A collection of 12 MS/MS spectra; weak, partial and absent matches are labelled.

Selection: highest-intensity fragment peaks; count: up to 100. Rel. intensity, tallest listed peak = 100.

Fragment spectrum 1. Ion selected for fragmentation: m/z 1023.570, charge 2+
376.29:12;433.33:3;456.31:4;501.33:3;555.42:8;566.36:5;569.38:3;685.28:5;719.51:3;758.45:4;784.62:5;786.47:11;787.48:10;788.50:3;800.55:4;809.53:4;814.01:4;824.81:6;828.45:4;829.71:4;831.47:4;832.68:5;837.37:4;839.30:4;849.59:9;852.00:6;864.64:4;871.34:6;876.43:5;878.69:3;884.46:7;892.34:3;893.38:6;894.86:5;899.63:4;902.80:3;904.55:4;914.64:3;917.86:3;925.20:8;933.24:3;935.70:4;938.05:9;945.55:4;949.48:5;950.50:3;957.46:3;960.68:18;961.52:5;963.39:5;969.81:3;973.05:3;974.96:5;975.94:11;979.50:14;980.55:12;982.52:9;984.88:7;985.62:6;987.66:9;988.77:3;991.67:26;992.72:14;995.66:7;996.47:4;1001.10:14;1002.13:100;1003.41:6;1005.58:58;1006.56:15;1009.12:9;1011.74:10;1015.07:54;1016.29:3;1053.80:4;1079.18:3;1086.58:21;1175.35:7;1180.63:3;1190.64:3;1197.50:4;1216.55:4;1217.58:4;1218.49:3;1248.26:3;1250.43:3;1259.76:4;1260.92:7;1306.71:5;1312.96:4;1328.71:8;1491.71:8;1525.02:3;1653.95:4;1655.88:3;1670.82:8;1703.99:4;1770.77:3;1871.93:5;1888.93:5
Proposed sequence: (+229.16)-IIVYNQPYTGYEK(+229.16)
Confidence: 0.55
Measured neutral mass: 2045.125 Da
Interpreted peaks:
y7: 1086.58
b6: 960.68
y1: 376.29
y10: 1491.71
y9: 1328.71
b3: 555.42
b12: 1670.82
b6 isotope: 961.52
b2: 456.31
y12: 1703.99
y5-NH3: 809.53

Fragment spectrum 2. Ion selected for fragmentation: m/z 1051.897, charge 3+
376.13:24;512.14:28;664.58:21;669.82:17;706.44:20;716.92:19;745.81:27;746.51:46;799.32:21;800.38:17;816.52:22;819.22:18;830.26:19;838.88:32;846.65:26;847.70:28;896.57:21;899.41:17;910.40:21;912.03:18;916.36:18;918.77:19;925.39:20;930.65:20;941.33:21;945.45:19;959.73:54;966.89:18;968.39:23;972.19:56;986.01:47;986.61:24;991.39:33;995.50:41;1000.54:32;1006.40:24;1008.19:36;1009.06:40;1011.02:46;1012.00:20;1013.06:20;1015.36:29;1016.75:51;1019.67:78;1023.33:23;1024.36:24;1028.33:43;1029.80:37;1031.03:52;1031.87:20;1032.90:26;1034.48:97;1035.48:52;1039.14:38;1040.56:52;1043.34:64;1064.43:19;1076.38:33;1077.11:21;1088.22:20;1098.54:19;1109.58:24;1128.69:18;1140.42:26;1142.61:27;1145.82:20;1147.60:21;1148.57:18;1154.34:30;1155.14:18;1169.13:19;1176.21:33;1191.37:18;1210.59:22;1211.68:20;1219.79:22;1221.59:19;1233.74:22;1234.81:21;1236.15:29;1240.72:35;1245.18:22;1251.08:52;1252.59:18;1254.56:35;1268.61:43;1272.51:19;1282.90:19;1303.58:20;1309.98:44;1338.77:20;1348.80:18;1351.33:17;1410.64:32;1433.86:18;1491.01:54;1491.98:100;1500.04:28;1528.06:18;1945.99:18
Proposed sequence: unassigned
Measured neutral mass: 3152.669 Da

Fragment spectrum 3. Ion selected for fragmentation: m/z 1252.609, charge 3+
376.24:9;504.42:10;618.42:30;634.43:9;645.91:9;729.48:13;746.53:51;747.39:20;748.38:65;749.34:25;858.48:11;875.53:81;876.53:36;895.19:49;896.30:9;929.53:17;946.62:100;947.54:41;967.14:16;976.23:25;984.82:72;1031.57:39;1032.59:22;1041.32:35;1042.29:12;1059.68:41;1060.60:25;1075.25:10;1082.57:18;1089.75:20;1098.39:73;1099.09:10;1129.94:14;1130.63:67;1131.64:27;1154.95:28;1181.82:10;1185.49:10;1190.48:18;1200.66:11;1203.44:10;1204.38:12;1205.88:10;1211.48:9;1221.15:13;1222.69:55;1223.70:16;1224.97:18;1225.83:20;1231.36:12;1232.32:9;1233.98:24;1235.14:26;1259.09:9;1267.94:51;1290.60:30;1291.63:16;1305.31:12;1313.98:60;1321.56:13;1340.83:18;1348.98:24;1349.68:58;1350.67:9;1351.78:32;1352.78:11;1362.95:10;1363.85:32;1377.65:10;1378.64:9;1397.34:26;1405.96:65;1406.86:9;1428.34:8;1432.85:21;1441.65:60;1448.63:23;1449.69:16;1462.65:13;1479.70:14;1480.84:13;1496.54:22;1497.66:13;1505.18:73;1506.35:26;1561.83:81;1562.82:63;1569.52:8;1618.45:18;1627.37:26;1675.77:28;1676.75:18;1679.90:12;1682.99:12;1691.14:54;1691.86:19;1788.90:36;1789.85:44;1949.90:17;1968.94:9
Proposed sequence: (+229.16)-GEMSNPGEVC(+57.02)SALNLC(+57.02)QSLQEYLAEQNQK(+229.16)
Confidence: 0.99
Measured neutral mass: 3754.805 Da
Order not shown by the fragments: G1-S4, P6-E8, C16-Q17
Interpreted peaks:
y6: 946.62
y5: 875.53
b13 or y25 2+: 1561.83
y16 2+: 1098.39
y24 2+: 1505.18
y14 2+: 984.82
b9: 1130.63
b23 2+: 1405.96
b5: 748.38
b24 2+: 1441.65
y20 2+: 1313.98
y8: 1222.69
b28 2+: 1691.14
b21 2+: 1267.94
y4: 746.53
b15 2+: 895.19
b15 isotope: 1789.85
y7: 1059.68
y6 isotope: 947.54
b8: 1031.57
b15: 1788.90
y5 isotope: 876.53
y15 2+: 1041.32
y9: 1351.78
y3: 618.42
b10: 1290.60
y17 2+: 1154.95
b14: 1675.77
b9 isotope: 1131.64
b5 isotope: 749.34
y7 isotope: 1060.60
y19 2+: 1233.98
b12: 1448.63
b8 isotope: 1032.59
y4 isotope: 747.39
y18 2+: 1190.48
b18 2+: 1082.57
b14 isotope: 1676.75
y6-NH3: 929.53
y8 isotope: 1223.70
b12 isotope: 1449.69
b10 isotope: 1291.63
y10: 1479.70
y10 isotope: 1480.84
y4-NH3: 729.48
y12: 1679.90
y9 isotope: 1352.78
y5-NH3: 858.48
b11: 1377.65
y2: 504.42
b20 2+: 1203.44
b4: 634.43
y1: 376.24
b11 isotope: 1378.64

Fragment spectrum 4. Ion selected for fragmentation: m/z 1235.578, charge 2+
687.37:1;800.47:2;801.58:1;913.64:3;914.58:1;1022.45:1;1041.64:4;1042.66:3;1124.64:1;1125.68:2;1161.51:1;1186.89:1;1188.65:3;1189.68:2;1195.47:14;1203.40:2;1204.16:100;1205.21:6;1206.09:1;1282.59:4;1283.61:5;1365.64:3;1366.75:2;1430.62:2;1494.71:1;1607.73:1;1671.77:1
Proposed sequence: (+229.16)-NTQNLLQM(+15.99)PYGC(+57.02)GEQNMAR
Confidence: 0.90
Measured neutral mass: 2469.141 Da
Order not shown by the fragments: N1-N4, P9-R19
Interpreted peaks:
y11: 1282.59
b7: 1041.64
b8: 1188.65
b6: 913.64
b8 isotope: 1189.68
b5: 800.47
b6 isotope: 914.58
b4: 687.37
b5 isotope: 801.58

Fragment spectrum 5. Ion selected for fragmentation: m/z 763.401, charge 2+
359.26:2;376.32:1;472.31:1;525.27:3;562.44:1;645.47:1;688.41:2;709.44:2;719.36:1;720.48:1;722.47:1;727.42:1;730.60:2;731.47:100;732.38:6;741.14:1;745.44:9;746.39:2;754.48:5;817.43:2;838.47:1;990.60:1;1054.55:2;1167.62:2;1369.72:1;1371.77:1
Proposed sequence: (+229.16)-EISEEM(+15.99)WK(+229.16)
Confidence: 0.90
Measured neutral mass: 1524.787 Da
Order not shown by the fragments: E1-I2, S3-E4
Interpreted peaks:
precursor-H2O 2+: 754.48
b4: 688.41
b5: 817.43
y3: 709.44
y2: 562.44
b2: 472.31
y1: 376.32

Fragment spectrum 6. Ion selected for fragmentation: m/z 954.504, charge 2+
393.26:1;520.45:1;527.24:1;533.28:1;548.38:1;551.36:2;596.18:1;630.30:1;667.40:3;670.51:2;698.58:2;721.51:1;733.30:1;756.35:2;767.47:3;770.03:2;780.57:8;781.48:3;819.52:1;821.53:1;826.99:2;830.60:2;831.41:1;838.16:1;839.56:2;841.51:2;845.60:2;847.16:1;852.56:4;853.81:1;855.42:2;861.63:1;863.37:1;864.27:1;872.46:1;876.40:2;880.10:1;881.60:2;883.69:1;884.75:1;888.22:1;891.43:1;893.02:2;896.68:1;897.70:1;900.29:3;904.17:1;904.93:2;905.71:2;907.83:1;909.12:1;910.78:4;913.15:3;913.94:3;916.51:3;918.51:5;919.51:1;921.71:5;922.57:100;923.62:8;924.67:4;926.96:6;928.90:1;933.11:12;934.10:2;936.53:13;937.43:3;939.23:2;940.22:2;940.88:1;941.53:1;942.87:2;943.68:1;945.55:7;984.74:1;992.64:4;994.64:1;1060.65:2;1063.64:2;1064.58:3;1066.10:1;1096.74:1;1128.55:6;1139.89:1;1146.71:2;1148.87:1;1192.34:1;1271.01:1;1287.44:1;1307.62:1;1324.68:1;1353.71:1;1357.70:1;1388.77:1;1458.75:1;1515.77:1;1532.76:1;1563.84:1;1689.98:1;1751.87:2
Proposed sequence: (+229.16)-YGTFM(+15.99)APDLFGSK(+229.16)
Confidence: 0.90
Measured neutral mass: 1906.993 Da
Order not shown by the fragments: Y1-A6, P7-D8, F10-K13
Interpreted peaks:
y5: 780.57
precursor-H2O 2+: 945.55
b8: 1128.55
y7: 992.64
y5 isotope: 781.48
b6: 916.51
y4: 667.40

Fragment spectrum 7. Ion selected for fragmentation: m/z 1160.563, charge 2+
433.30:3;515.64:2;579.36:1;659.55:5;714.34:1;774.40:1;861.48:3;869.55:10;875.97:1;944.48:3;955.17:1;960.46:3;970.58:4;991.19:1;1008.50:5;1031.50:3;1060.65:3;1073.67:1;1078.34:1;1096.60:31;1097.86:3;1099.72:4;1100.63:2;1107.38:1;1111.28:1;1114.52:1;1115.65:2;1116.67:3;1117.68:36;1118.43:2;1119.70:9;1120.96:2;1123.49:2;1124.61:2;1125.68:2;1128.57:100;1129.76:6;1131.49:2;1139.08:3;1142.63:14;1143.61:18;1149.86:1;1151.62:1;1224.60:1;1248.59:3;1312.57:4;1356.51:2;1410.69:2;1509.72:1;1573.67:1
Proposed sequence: (+229.16)-EQM(+15.99)IYWTDVTTQGSM(+15.99)IR
Confidence: 0.90
Measured neutral mass: 2319.111 Da
Order not shown by the fragments: E1-W6, T7-D8, V9-R17
Interpreted peaks:
b6: 1096.60
y9: 1008.50
b8: 1312.57

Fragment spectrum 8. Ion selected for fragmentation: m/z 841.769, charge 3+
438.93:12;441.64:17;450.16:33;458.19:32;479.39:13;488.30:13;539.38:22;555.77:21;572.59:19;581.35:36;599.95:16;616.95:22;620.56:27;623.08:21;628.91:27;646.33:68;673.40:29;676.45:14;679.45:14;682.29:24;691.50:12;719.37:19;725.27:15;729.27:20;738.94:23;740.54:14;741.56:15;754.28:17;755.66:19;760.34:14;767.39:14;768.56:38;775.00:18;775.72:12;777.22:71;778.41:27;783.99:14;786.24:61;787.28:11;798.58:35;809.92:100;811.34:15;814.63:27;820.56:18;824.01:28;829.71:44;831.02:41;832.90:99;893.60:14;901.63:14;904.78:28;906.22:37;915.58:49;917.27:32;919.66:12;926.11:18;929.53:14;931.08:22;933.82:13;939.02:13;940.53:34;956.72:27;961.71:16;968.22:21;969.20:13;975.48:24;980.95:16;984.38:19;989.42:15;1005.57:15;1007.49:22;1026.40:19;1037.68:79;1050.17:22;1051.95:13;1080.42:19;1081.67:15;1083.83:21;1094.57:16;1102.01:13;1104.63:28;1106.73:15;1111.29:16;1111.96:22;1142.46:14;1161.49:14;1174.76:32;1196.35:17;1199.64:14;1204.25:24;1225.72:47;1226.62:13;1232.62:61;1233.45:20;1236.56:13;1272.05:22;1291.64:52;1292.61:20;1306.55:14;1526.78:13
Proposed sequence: (+229.16)-M(+15.99)QAQATVEGAPQLSM(+15.99)VGLFQR
Confidence: 0.90
Measured neutral mass: 2522.285 Da
Order not shown by the fragments: M1-V7, P11-Q12, V16-G17, Q20-R21
Interpreted peaks:
b18 2+: 1037.68
b13-H2O 2+: 777.22
y11 2+: 646.33
b10: 1232.62
b13 2+: 786.24
y11: 1291.64
b14 2+: 829.71
y3: 450.16
b8: 1104.63
b7: 975.48
b10 2+: 616.95
y11 isotope: 1292.61
b12 2+: 729.27
b10 isotope: 1233.45
y6: 719.37
y14 2+: 775.00
b17 2+: 980.95
b19 2+: 1111.29
b9: 1161.49

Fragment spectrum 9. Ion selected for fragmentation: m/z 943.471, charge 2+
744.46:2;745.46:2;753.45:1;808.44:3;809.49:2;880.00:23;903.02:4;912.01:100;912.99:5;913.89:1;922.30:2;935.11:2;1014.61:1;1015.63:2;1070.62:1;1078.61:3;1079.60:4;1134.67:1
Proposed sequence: (+229.16)-AM(+15.99)GFTPLDM(+15.99)GSLASAR
Confidence: 0.60
Measured neutral mass: 1884.927 Da
Interpreted peaks:
b8: 1078.61
y8: 808.44

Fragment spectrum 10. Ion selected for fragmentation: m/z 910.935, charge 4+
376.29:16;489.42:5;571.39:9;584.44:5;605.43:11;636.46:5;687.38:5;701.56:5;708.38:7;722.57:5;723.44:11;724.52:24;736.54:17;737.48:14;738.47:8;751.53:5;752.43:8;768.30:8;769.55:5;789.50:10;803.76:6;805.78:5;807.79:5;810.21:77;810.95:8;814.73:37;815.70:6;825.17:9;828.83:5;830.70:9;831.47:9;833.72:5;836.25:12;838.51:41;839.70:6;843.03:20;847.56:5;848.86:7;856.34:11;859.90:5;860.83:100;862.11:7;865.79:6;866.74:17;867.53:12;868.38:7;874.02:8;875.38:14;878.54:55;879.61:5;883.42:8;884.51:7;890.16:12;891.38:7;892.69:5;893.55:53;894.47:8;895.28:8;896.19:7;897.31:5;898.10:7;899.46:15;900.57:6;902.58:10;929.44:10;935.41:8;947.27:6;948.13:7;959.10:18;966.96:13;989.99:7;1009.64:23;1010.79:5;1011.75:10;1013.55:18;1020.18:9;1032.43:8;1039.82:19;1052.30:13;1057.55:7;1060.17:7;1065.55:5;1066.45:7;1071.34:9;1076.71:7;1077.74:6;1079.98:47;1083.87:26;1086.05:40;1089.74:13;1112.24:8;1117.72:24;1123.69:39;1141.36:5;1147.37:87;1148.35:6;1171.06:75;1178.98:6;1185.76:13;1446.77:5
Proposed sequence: (+229.16)-NNPEYSSFFGVM(+15.99)GASSAMVFSAM(+15.99)GAAYGTAK(+229.16)
Confidence: 0.50
Also possible: (+229.16)-NNPEYSSFFGVM(+15.99)GASSAM(+15.99)VFSAMGAAYGTAK(+229.16) (confidence 0.30); (+229.16)-NNPEYSSFFGVMGASSAM(+15.99)VFSAM(+15.99)GAAYGTAK(+229.16) (confidence 0.10)
Measured neutral mass: 3639.711 Da
Interpreted peaks (first sequence):
y15 2+: 860.83
b13 2+: 838.51
b11 2+: 736.54
y1: 376.29
y10: 1185.76
y4: 605.43
y5: 768.30
y17 2+: 948.13
b5: 847.56

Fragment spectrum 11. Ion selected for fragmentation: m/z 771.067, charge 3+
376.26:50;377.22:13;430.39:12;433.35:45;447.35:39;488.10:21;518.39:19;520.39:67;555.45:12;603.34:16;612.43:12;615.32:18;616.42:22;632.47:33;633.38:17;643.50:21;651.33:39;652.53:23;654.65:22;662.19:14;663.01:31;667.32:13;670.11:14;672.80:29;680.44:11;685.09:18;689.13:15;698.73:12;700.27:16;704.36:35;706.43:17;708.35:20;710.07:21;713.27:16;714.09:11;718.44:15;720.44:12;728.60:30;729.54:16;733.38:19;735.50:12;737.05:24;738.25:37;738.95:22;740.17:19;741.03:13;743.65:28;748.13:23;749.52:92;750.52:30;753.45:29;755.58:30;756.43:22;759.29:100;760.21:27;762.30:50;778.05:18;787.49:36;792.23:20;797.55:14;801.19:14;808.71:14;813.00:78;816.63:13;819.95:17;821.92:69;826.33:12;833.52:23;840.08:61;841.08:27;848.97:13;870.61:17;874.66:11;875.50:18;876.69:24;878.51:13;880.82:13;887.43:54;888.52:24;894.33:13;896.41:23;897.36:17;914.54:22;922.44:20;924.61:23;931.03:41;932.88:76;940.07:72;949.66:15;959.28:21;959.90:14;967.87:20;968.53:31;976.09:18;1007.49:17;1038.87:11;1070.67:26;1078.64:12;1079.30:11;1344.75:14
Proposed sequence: (+229.16)-LGPVDM(+15.99)LVNC(+57.02)AGTSMSGK(+229.16)
Confidence: 0.99
Measured neutral mass: 2310.179 Da
Order not shown by the fragments: L1-D5, M6-V8, N9-C10
Interpreted peaks:
b16 2+: 940.07
b14-H2O 2+: 821.92
y3: 520.39
b15-H2O 2+: 887.43
y1: 376.26
y2: 433.35
b16-H2O 2+: 931.03
y4: 651.33
y5: 738.25
b13 2+: 787.49
b17 2+: 968.53
b10 2+: 672.80
b8: 1070.67
b12 2+: 737.05
y7: 896.41
b11 2+: 708.35
y7 isotope: 897.36
y13 2+: 801.19
b10: 1344.75
y1 isotope: 377.22

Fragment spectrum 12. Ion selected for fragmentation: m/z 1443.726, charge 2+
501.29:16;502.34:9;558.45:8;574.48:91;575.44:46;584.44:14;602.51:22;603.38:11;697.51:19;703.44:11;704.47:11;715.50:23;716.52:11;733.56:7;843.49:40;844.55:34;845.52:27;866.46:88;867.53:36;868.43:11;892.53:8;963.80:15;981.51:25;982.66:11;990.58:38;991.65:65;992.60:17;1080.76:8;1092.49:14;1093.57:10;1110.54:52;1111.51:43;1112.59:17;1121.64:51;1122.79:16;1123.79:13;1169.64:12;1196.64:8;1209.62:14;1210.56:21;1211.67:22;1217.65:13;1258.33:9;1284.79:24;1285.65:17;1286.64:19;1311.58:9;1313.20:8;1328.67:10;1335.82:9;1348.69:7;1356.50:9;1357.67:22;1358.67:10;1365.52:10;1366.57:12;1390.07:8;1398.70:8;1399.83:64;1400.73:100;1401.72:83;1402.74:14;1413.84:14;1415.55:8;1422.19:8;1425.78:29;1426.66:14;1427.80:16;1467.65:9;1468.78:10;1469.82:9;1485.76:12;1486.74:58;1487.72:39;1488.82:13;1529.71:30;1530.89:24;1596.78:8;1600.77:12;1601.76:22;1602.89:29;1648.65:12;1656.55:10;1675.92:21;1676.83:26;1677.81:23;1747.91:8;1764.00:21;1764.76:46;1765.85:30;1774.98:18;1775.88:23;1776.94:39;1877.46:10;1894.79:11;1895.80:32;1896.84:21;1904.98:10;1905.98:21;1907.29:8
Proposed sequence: none found
Measured neutral mass: 2885.437 Da

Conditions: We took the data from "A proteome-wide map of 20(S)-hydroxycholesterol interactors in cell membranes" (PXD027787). Organism of origin: Mus musculus. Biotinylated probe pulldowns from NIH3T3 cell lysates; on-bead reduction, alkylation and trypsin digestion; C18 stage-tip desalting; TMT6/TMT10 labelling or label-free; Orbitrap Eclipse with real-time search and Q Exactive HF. Sample details: strain: NIH3T3; material: cell lysate; extract: biotinylated 20(S)-hydroxycholesterol probe pulldown; method: TMT6plex labelling, real-time search. The peptides come from proteins digested with trypsin. The technique used to fragment the peptides was CID. Low-resolution MS/MS; allow 0.5 m/z on fragment masses.